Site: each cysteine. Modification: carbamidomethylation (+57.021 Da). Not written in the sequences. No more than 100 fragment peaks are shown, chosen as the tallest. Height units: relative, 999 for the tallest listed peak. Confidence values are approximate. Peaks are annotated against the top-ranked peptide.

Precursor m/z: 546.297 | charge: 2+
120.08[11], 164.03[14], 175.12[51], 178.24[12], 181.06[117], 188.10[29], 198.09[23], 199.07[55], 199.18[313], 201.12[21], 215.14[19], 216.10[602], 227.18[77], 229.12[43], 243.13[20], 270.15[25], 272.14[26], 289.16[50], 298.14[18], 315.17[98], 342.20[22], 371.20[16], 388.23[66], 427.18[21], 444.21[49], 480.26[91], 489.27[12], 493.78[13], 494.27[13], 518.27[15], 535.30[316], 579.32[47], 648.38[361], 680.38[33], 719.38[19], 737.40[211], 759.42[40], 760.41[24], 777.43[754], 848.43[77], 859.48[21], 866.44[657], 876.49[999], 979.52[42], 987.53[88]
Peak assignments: y1 +R at 175.12 | y2 +N at 289.16 | y3 +V at 388.23 | y4 +F at 535.30 | y5 +I at 648.38 | y6 +E at 777.43 | y7 +V at 876.49 | b2 +SQ at 216.10 | b3 +V at 315.17 | b4 +E at 444.21 | y2-NH3 at 272.14 | y3-NH3 at 371.20 | y4-NH3 at 518.27 | y6-H2O at 759.42 | y6-NH3 at 760.41 | y8-NH3 at 987.53 | y8-H2O^2+ at 493.78 | b2-H2O at 198.09 | b2-NH3 at 199.07 | b3-NH3 at 298.14 | b4-NH3 at 427.18 | a2 at 188.10 | int VE-CO at 201.12 | int EI-CO at 215.14 | int VE at 229.12 | int EI at 243.13 | int VEI at 342.20 | int VEIF at 489.27 | immonium F at 120.08 | y8-H2O^2+ iso1 at 494.27
Plausible peptides:
1. SQVEIFVNR (firm)
Chemical formula: C48H78N14O15
Measured neutral mass: 1090.579 Da
Order not shown by the fragments: S1-Q2

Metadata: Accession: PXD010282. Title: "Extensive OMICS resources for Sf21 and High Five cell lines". Species listed for the study: Spodoptera frugiperda and Trichoplusia ni. The sample: strain: High Five; material: cells; extract: tryptic peptides, high pH reversed-phase prefractionated; method: MaxQuant Andromeda peak list, HCD FTMS. Enzyme used for proteolysis: trypsin. Peaks come from MaxQuant's processed lists, in which most multiply charged fragments are given as 1+.